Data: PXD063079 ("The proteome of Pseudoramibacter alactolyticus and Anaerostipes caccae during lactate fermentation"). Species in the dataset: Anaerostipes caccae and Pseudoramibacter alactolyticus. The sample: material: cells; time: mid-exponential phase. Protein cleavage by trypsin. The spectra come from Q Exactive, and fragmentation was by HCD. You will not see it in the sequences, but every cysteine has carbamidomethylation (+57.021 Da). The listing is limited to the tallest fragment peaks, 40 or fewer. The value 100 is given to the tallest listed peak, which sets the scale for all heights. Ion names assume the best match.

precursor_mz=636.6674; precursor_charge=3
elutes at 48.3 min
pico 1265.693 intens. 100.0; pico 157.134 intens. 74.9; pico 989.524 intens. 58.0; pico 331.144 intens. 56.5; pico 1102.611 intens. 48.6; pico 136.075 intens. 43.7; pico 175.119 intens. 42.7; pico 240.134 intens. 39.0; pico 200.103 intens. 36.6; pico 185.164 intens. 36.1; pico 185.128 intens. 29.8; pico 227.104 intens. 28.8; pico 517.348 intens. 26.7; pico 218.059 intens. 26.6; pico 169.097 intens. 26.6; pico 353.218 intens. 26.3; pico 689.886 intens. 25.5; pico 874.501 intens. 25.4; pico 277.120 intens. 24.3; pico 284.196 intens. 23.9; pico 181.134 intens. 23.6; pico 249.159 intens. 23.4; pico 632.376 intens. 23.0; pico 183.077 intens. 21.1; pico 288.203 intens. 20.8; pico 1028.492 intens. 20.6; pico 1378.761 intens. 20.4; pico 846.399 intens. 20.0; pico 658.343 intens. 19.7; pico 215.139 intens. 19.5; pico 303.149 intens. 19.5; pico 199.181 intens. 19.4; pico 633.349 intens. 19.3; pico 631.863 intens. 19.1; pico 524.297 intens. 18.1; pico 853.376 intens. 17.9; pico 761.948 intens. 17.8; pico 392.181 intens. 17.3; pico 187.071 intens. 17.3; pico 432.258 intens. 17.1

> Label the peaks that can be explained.
y1 +R	175.119
y4 +KIT	517.348
y5 +D	632.376
y7 +EI	874.501
y8 +D	989.524
y9 +I	1102.611
y10 +Y	1265.693
y10++	633.349
y11 +I	1378.761
y11++	689.886
b2 +AQ	200.103
b2-NH3	183.077
internal-IT	215.139
internal-CG	218.059
internal-GII	284.196
internal-CGI	331.144
internal-YID	392.181
immonium Y	136.075

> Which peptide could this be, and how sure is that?
* AQCGIIYIDEIDKITR (confidence 0.99)

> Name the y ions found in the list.
y1, y4, y5, y7, y8, y9, y10 and y11.